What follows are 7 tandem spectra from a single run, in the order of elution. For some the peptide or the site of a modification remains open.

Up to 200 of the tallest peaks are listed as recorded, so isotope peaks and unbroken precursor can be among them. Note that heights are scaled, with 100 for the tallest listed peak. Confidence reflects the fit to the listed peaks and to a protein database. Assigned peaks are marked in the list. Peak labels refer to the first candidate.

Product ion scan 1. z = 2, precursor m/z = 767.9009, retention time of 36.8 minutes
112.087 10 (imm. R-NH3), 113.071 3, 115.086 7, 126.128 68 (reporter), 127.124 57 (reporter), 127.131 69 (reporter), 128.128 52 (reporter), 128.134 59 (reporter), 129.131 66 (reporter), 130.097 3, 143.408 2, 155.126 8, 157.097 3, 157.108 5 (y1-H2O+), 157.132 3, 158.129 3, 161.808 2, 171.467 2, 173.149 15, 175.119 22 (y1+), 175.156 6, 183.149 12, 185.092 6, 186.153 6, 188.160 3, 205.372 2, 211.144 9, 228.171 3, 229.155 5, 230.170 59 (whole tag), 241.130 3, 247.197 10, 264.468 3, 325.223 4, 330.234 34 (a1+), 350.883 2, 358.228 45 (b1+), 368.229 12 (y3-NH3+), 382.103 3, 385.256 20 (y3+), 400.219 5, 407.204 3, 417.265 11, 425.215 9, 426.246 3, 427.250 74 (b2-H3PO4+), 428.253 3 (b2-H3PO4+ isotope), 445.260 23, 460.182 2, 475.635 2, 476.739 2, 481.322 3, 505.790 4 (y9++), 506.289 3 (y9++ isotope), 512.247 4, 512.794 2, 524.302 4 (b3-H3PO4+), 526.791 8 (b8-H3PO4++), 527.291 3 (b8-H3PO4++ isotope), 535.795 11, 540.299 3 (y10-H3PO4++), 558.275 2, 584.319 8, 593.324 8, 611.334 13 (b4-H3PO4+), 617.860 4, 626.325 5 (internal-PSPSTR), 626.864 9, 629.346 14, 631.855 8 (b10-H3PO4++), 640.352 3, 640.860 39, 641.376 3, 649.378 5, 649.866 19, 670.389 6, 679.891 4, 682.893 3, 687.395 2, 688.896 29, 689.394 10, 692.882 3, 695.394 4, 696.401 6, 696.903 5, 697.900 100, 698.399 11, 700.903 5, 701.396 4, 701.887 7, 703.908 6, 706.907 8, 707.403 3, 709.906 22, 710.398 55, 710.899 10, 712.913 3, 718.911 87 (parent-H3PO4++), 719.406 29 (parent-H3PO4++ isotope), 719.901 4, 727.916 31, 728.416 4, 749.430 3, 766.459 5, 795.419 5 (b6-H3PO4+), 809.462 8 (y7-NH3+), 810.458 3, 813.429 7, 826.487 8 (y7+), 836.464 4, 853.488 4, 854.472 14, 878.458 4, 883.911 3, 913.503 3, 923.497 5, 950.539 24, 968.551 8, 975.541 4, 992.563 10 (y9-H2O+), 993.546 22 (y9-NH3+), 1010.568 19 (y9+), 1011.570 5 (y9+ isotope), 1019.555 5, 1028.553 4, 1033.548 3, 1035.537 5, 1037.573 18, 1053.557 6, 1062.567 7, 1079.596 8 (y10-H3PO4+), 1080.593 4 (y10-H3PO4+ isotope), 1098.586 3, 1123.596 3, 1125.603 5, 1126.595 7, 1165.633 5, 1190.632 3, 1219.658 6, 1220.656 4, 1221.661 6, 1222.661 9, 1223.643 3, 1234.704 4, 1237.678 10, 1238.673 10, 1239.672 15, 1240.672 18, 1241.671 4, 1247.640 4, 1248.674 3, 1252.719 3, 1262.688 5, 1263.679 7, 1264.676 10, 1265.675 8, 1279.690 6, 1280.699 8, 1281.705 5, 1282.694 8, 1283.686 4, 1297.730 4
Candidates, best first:
* [TMT6plex]-QS[Phospho]PSPSTRPIR, probability 75%
* [TMT6plex]-QSPS[Phospho]PSTRPIR, probability 15%
* [TMT6plex]-QSPSPST[Phospho]RPIR, probability 10%
Species: Homo sapiens

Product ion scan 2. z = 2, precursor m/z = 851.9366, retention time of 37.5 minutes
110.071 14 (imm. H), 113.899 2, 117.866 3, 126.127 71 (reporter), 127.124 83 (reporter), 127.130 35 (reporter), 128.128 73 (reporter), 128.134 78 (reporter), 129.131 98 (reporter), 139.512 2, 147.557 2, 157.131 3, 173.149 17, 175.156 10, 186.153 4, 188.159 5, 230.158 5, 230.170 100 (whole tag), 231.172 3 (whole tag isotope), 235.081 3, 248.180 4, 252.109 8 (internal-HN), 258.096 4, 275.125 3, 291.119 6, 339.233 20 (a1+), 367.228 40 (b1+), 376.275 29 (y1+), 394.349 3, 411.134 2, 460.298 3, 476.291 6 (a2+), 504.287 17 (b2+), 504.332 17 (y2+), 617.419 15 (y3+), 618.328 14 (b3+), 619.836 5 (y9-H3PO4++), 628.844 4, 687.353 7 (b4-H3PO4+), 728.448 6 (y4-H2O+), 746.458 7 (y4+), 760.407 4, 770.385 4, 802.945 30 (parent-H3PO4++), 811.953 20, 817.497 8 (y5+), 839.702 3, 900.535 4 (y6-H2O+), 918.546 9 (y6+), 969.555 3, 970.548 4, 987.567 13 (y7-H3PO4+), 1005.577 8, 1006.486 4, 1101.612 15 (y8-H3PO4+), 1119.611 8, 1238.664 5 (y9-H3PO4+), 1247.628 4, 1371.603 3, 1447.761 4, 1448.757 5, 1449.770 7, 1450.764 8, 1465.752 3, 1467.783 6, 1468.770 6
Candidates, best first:
* [TMT6plex]-HHNS[Phospho]TAELQK[TMT6plex], probability 85%
* [TMT6plex]-HHNST[Phospho]AELQK[TMT6plex], probability 10%
Species: Homo sapiens

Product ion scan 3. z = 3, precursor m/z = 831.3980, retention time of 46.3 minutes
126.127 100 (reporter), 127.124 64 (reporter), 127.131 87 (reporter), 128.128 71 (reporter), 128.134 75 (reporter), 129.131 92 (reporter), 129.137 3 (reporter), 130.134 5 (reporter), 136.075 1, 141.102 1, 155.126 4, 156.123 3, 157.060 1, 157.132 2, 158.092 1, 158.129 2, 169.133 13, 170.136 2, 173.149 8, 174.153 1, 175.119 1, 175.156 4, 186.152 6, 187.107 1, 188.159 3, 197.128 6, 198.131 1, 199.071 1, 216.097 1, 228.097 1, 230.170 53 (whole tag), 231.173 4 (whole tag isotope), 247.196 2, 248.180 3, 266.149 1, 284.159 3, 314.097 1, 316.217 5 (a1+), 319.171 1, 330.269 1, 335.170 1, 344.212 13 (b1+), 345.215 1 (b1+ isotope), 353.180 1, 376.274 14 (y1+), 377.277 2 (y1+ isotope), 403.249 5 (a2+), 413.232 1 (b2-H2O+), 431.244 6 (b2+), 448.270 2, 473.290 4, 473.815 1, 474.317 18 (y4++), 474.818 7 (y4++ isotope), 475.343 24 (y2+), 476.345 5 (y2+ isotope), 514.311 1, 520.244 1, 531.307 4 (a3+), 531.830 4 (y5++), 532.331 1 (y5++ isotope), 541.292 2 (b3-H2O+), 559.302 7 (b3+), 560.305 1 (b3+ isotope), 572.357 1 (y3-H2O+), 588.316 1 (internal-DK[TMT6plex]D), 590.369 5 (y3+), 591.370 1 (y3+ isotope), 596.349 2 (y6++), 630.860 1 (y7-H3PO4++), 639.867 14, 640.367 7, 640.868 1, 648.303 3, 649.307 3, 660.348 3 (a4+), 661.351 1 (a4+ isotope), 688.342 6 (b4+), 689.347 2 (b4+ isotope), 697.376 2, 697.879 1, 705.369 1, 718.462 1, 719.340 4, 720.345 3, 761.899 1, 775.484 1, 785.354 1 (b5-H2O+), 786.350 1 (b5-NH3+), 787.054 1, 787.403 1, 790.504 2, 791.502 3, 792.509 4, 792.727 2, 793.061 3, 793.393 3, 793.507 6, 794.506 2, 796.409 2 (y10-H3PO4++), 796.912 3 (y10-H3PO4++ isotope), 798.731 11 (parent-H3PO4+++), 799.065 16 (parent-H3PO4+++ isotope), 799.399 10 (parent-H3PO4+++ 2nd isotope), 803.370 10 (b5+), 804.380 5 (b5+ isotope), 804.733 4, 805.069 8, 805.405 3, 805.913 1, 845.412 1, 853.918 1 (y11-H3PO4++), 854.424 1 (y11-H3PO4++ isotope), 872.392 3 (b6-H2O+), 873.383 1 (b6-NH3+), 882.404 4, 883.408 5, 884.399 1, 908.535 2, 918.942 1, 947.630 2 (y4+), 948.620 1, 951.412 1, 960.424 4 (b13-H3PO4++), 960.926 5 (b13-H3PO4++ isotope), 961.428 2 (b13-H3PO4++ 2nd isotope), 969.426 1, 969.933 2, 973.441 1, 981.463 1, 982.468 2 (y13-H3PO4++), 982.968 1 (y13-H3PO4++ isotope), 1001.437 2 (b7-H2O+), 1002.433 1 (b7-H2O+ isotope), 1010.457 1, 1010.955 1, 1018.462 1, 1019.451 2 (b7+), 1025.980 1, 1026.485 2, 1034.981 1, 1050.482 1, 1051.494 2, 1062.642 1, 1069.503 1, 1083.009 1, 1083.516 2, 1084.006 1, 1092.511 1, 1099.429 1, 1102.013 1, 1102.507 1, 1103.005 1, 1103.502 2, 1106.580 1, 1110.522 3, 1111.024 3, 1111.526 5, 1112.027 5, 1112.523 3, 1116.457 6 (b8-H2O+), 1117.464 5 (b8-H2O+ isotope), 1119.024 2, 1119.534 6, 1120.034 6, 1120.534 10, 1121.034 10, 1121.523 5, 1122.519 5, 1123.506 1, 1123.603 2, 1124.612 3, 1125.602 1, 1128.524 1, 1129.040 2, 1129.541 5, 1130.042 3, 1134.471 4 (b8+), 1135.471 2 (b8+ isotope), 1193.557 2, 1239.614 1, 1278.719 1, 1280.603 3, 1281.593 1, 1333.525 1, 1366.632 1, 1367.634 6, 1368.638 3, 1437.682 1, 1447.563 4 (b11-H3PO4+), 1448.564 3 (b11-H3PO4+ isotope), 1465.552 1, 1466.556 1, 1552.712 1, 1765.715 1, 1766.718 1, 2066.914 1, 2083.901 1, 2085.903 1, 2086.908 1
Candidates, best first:
* [TMT6plex]-NSQEDSEDS[Phospho]EDK[TMT6plex]DVK[TMT6plex], probability 55%
* [TMT6plex]-NSQEDS[Phospho]EDSEDK[TMT6plex]DVK[TMT6plex], probability 35%
Species: Homo sapiens

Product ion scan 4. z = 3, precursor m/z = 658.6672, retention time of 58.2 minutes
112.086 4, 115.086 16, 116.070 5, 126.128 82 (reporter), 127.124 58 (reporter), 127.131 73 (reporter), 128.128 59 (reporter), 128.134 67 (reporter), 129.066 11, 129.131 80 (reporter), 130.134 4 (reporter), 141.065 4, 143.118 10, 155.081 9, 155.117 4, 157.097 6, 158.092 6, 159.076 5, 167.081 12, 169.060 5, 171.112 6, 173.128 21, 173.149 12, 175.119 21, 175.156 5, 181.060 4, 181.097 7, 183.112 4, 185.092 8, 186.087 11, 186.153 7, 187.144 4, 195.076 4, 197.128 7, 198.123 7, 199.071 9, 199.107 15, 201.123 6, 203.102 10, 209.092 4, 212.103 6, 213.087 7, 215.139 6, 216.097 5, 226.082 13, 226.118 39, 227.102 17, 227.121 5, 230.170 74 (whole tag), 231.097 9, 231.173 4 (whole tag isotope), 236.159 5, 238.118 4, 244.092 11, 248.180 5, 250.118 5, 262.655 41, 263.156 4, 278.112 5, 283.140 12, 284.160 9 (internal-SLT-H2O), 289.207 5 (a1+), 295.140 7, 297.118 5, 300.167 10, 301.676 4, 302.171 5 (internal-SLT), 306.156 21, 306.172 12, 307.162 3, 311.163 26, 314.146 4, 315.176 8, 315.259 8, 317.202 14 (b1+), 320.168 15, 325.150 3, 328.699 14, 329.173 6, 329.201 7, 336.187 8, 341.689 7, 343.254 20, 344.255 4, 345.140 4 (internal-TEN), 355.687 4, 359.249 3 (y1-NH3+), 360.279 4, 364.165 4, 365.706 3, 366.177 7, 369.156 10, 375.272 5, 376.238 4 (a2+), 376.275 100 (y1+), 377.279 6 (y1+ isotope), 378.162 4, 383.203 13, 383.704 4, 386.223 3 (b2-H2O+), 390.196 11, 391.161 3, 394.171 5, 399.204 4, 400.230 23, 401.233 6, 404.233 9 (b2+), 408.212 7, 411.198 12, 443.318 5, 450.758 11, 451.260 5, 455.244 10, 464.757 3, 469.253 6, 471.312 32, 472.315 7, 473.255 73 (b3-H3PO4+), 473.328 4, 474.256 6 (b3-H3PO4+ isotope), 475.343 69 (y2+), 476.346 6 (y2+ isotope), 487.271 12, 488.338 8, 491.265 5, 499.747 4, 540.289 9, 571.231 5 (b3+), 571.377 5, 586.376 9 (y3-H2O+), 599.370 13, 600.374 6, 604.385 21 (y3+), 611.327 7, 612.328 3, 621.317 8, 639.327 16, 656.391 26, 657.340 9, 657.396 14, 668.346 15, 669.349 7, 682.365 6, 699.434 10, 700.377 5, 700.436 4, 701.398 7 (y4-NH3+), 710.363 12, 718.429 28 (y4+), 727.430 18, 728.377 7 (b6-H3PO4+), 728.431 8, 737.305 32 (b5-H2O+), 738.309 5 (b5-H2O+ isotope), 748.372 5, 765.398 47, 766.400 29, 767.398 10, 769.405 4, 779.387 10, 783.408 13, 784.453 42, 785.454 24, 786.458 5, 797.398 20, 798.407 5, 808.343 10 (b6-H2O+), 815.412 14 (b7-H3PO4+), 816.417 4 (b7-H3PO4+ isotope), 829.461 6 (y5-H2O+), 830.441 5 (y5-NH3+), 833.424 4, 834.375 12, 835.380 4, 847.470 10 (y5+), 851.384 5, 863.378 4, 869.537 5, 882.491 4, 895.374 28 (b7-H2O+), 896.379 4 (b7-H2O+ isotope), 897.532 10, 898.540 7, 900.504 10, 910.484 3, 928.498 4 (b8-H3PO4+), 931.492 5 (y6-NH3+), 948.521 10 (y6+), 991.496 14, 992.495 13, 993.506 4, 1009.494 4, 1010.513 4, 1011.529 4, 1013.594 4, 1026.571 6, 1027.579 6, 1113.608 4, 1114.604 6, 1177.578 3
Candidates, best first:
* [TMT6plex]-SSS[Phospho]PSASLTENEVK[TMT6plex], probability 98%
Species: Homo sapiens

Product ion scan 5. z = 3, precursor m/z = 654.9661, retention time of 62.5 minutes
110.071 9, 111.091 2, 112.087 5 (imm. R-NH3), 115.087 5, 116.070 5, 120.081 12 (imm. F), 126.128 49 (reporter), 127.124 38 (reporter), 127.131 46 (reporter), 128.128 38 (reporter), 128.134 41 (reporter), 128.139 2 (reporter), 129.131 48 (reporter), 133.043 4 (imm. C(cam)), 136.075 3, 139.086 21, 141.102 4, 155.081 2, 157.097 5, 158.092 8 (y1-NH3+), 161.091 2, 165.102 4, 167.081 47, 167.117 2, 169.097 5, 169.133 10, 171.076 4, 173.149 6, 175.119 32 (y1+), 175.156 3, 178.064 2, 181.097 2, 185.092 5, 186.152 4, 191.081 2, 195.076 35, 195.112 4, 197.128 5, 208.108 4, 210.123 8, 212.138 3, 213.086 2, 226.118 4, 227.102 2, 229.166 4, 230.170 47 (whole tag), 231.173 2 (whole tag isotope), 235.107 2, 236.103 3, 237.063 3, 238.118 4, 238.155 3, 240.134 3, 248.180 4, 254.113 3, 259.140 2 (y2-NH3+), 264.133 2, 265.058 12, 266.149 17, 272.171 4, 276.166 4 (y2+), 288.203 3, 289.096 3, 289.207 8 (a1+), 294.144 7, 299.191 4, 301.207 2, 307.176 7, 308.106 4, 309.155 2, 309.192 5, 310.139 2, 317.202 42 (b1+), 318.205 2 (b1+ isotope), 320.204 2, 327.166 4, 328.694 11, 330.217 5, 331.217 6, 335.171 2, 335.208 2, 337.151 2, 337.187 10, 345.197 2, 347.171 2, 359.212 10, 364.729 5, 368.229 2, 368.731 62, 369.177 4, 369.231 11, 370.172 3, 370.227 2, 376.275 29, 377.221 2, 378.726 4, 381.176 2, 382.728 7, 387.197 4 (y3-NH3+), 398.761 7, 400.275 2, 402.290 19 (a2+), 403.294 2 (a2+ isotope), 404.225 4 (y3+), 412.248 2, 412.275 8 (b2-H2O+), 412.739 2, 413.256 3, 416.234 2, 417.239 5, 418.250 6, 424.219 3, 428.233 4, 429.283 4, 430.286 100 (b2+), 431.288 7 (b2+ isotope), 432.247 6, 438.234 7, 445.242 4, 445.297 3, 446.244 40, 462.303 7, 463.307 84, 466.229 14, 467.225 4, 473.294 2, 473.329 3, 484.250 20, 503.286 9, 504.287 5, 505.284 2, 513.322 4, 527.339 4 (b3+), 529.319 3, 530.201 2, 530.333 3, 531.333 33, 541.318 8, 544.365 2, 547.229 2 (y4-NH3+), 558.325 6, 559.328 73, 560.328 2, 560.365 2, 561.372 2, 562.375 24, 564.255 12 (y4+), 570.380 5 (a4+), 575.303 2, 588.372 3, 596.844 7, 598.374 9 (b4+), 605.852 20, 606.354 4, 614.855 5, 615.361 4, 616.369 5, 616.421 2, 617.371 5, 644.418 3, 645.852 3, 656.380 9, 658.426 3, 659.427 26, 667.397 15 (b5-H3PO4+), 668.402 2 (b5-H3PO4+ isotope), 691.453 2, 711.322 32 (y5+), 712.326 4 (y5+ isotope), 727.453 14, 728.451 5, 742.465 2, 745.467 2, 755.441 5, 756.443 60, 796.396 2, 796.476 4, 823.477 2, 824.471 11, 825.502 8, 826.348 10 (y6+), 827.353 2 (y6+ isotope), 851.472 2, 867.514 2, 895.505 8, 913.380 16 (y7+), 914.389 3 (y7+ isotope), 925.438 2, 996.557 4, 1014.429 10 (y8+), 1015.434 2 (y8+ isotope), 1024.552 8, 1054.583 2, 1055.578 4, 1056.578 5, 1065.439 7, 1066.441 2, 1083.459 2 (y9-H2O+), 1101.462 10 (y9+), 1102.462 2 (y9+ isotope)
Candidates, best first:
* [TMT6plex]-SLPAS[Phospho]PSTSDFC[Carbamidomethyl]QTR, probability 99%
Species: Homo sapiens

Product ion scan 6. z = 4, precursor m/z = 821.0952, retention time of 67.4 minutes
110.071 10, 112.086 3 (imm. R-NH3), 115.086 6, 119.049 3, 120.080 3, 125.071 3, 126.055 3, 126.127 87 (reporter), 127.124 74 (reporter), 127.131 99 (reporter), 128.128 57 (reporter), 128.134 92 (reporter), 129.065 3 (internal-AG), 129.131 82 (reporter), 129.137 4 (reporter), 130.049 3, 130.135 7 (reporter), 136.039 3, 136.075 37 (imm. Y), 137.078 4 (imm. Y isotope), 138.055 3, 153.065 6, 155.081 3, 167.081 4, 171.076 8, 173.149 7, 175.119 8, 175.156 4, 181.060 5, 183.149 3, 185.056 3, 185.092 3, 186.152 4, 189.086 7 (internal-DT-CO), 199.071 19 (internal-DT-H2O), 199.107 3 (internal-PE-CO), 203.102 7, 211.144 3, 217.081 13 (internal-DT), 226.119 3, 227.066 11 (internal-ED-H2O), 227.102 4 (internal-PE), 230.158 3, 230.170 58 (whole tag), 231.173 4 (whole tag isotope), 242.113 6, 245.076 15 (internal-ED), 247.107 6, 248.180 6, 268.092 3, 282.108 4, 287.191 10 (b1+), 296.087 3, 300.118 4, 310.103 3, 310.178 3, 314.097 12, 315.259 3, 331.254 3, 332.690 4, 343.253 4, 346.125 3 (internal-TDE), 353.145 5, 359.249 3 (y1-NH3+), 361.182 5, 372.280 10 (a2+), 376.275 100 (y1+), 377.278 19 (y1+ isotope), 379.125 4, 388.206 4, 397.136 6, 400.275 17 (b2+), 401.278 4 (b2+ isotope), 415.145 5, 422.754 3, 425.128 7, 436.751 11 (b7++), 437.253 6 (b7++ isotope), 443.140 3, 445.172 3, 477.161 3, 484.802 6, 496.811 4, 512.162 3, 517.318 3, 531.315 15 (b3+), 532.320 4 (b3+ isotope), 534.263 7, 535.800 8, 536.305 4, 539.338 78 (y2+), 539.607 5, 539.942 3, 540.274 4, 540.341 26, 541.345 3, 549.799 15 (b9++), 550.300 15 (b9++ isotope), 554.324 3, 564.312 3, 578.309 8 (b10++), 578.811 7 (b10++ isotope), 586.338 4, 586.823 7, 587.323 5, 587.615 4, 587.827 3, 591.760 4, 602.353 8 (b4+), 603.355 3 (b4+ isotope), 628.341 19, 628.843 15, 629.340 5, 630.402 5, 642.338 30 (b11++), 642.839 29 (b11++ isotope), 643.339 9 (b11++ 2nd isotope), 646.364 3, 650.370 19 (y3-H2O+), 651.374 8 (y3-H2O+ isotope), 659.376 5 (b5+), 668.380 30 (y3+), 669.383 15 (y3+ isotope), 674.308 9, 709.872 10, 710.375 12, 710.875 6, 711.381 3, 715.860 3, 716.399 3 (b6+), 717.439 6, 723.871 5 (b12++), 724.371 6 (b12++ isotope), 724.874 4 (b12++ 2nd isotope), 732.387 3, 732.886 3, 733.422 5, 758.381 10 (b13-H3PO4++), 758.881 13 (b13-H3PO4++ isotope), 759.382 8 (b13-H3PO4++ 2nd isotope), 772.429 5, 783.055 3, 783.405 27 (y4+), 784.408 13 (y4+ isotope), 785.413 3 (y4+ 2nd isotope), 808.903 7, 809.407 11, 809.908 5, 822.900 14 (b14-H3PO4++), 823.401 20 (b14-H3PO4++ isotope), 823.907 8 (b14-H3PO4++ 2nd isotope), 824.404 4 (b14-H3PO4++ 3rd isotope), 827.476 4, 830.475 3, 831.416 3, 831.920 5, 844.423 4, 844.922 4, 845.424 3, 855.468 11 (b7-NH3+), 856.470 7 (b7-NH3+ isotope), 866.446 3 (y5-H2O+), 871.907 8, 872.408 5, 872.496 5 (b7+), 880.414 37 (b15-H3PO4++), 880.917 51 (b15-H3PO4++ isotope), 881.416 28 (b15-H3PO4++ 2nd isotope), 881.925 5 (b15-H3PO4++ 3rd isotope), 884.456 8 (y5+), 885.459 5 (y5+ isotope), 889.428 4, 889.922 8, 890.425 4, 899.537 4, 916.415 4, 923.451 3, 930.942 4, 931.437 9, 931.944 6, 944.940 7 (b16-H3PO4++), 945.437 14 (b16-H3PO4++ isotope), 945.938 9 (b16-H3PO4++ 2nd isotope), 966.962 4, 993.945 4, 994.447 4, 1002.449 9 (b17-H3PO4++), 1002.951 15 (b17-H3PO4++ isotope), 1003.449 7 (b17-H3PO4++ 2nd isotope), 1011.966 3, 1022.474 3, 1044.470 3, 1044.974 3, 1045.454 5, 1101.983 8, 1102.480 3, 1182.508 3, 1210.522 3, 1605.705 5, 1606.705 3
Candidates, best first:
* [TMT6plex]-GLMAGGRPEGQYS[Phospho]EDEDT[Phospho]DTDEYK[TMT6plex], probability 95%
Species: Homo sapiens

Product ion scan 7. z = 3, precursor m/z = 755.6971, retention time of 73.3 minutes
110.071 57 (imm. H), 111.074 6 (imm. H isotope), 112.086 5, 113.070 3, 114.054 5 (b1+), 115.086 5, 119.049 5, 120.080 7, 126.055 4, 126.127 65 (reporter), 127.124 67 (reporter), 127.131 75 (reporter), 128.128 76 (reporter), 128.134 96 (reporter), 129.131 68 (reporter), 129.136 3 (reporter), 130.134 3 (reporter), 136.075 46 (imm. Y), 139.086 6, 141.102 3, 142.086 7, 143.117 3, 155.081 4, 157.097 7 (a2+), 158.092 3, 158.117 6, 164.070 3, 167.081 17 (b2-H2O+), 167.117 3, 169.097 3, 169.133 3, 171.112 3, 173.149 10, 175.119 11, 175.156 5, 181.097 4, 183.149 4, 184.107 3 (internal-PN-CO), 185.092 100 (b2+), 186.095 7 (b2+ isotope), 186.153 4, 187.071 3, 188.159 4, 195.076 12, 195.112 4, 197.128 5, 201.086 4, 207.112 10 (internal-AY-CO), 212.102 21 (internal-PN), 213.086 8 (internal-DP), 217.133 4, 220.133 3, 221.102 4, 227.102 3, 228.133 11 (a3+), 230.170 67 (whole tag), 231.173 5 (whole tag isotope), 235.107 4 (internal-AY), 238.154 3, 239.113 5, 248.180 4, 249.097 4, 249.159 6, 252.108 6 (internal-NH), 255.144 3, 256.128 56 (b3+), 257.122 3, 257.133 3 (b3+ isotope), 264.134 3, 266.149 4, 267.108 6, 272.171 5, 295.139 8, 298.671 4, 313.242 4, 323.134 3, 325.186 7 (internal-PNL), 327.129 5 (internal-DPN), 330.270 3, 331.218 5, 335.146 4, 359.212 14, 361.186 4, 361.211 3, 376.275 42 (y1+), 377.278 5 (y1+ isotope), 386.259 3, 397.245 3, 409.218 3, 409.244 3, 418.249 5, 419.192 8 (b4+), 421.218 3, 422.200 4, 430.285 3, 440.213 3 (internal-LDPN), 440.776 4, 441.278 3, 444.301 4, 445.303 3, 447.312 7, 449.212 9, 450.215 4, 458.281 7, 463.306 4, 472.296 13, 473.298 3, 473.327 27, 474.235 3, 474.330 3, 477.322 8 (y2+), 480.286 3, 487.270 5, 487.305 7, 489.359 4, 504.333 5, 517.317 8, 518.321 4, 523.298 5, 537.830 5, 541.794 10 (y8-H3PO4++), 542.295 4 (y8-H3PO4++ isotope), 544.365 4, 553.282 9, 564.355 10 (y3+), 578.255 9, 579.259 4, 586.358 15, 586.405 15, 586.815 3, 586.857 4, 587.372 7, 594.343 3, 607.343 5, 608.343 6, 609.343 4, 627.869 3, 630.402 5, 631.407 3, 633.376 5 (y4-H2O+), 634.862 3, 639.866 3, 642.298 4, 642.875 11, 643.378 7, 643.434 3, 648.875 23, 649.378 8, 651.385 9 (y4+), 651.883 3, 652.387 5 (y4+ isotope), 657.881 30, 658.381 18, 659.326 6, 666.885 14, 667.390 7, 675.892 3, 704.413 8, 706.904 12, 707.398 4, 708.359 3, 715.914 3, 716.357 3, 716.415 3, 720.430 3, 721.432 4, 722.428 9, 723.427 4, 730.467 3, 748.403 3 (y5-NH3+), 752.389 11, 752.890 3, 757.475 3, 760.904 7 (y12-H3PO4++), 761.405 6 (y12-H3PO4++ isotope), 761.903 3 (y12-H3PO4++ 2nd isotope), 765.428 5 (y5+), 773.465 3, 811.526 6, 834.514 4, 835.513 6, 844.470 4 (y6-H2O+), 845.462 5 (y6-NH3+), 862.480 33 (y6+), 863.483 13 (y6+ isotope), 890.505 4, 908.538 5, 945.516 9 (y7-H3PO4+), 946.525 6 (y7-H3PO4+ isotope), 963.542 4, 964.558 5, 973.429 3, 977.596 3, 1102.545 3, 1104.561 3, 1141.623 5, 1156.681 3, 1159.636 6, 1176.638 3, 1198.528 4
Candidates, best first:
* [Acetyl]-AAAYLDPNLNHT[Phospho]PNSSTK[TMT6plex], probability 99%
Species: Homo sapiens

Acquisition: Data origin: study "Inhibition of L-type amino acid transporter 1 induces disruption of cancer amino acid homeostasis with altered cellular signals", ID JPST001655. The sample material stems from Homo sapiens. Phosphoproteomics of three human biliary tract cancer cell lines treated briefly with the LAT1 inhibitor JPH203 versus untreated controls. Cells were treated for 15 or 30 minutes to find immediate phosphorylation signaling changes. Sample details: material: biliary tract cancer cells; strain: KKU-100; time: 15 min; extract: Fe(III)-IMAC phosphopeptide enrichment. For digestion, trypsin was used. For these measurements the instrument was Q Exactive.